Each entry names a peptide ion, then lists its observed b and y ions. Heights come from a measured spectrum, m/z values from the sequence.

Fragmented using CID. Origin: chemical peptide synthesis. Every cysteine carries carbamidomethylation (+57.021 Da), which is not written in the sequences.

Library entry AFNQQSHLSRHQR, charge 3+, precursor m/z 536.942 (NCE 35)
219.113; 4 [b2]
333.156; 1 [b3]
342.188; 4 [y5²⁺]
398.730; 5 [y6²⁺]
440.236; 2 [y3]
461.214; 2 [b4]
467.260; 5 [y7²⁺]
507.244; 6 [b9²⁺]
510.776; 22 [y8²⁺]
574.805; 27 [y9²⁺]
585.294; 1 [b10²⁺]
638.835; 27 [y10²⁺]
695.856; 100 [y11²⁺]
717.853; 2 [b12²⁺]
769.390; 3 [y12²⁺]

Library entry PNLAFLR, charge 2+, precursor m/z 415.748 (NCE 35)
175.119; 37 [y1]
212.103; 77 [b2]
253.658; 3 [y4²⁺]
288.203; 23 [y2]
310.200; 4 [y5²⁺]
325.187; 73 [b3]
367.221; 8 [y6²⁺]
396.224; 29 [b4]
435.271; 71 [y3]
506.309; 99 [y4]
543.293; 6 [b5]
619.393; 100 [y5]
656.377; 5 [b6]
733.436; 39 [y6]

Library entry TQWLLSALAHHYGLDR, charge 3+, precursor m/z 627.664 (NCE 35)
230.114; 7 [b2]
416.193; 4 [b3]
449.220; 1 [y7²⁺]
484.738; 3 [y8²⁺]
529.277; 3 [b4]
541.281; 2 [y9²⁺]
576.799; 3 [y10²⁺]
620.315; 8 [y11²⁺]
676.857; 17 [y12²⁺]
733.399; 20 [y13²⁺]
826.439; 100 [y14²⁺]
853.936; 1 [b15²⁺]

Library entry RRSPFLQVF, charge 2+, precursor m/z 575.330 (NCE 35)
166.086; 5 [y1]
249.151; 1 [b4²⁺]
265.155; 7 [y2]
313.210; 14 [b2]
322.685; 7 [b5²⁺]
379.227; 9 [b6²⁺]
393.213; 3 [y3]
400.242; 2 [b3]
443.256; 100 [b7²⁺]
492.791; 85 [b8²⁺]
497.294; 3 [b4]
506.297; 2 [y4]
644.363; 4 [b5]
750.419; 11 [y6]
757.447; 5 [b6]
837.451; 4 [y7]
885.505; 5 [b7]
984.574; 6 [b8]
993.552; 2 [y8]

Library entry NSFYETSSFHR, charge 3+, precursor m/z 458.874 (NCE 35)
156.593; 2 [y2²⁺]
175.119; 2 [y1]
202.082; 7 [b2]
273.643; 2 [y4²⁺]
312.178; 2 [y2]
317.159; 3 [y5²⁺]
349.151; 9 [b3]
367.683; 8 [y6²⁺]
432.204; 13 [y7²⁺]
459.246; 2 [y3]
513.736; 74 [y8²⁺]
546.278; 4 [y4]
587.270; 100 [y9²⁺]
630.786; 14 [y10²⁺]
633.310; 2 [y5]
734.358; 2 [y6]

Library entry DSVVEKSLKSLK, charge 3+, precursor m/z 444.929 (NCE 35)
130.602; 3 [y2²⁺]
147.113; 4 [y1]
203.066; 10 [b2]
238.166; 1 [y4²⁺]
260.197; 2 [y2]
294.708; 2 [y5²⁺]
302.135; 4 [b3]
329.674; 3 [b6²⁺]
338.224; 5 [y6²⁺]
347.229; 6 [y3]
373.190; 4 [b7²⁺]
401.203; 7 [b4]
402.271; 27 [y7²⁺]
429.732; 5 [b8²⁺]
466.792; 15 [y8²⁺]
475.324; 8 [y4]
493.779; 2 [b9²⁺]
516.327; 100 [y9²⁺]
530.246; 7 [b5]
537.295; 3 [b10²⁺]
565.861; 68 [y10²⁺]
588.408; 5 [y5]
593.838; 8 [b11²⁺]
609.377; 7 [y11²⁺]
658.341; 3 [b6]
675.440; 11 [y6]
745.373; 3 [b7]
803.535; 4 [y7]
932.578; 1 [y8]

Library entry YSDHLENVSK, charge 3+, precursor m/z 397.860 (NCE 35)
147.113; 2 [y1]
234.145; 3 [y2]
251.103; 3 [b2]
252.098; 2 [b4²⁺]
333.213; 2 [y3]
345.195; 3 [y6²⁺]
373.161; 2 [b6²⁺]
413.725; 5 [y7²⁺]
430.183; 1 [b7²⁺]
447.256; 4 [y4]
471.238; 16 [y8²⁺]
503.188; 2 [b4]
514.754; 100 [y9²⁺]
523.233; 1 [b9²⁺]
576.299; 3 [y5]
689.383; 2 [y6]

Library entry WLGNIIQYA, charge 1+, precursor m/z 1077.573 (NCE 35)
381.177; 9 [y3]
471.235; 3 [b4]
494.261; 8 [y4]
584.319; 34 [b5]
607.345; 4 [y5]
697.403; 33 [b6]
721.388; 2 [y6]
778.409; 9 [y7]
825.462; 54 [b7]
988.525; 100 [b8]

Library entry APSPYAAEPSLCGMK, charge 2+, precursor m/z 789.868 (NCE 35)
256.129; 4 [b3]
278.153; 2 [y2]
335.175; 4 [y3]
353.182; 1 [b4]
461.212; 1 [y8²⁺]
495.205; 10 [y4]
496.731; 3 [y9²⁺]
516.245; 11 [b5]
532.249; 13 [y10²⁺]
587.282; 17 [b6]
608.289; 5 [y5]
613.781; 8 [y11²⁺]
658.320; 17 [b7]
662.307; 100 [y12²⁺]
695.321; 6 [y6]
705.823; 41 [y13²⁺]
754.350; 31 [y14²⁺]
792.374; 19 [y7]
921.417; 36 [y8]
971.447; 2 [b10]
992.454; 51 [y9]
1063.491; 38 [y10]
1084.531; 5 [b11]
1226.554; 9 [y11]
1244.562; 5 [b12]
1301.583; 2 [b13]
1323.607; 22 [y12]
1410.639; 12 [y13]
1432.624; 4 [b14]

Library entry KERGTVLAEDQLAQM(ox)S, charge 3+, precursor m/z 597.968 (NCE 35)
253.085; 8 [y2]
381.144; 6 [y3]
392.737; 8 [b7²⁺]
428.256; 7 [b8²⁺]
452.181; 6 [y4]
471.267; 5 [b4]
492.777; 7 [b9²⁺]
550.291; 5 [b10²⁺]
565.265; 6 [y5]
614.320; 6 [b11²⁺]
671.383; 33 [b6]
693.324; 2 [y6]
706.381; 52 [b13²⁺]
770.410; 100 [b14²⁺]
808.351; 2 [y7]
832.401; 5 [y15²⁺]
843.928; 32 [b15²⁺]
937.393; 2 [y8]

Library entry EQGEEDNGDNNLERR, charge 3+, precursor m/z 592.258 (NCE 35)
601.779; 48 [y10²⁺]
666.300; 100 [y11²⁺]
730.822; 10 [y12²⁺]
759.332; 81 [y13²⁺]

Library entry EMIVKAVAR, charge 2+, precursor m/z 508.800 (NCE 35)
175.119; 9 [y1]
246.156; 9 [y2]
261.090; 24 [b2]
272.682; 9 [y5²⁺]
322.216; 12 [y6²⁺]
345.224; 21 [y3]
374.174; 21 [b3]
378.758; 47 [y7²⁺]
416.262; 82 [y4]
444.278; 53 [y8²⁺]
473.243; 9 [b4]
544.357; 100 [y5]
643.425; 91 [y6]
672.375; 3 [b6]
756.509; 32 [y7]
842.480; 9 [b8]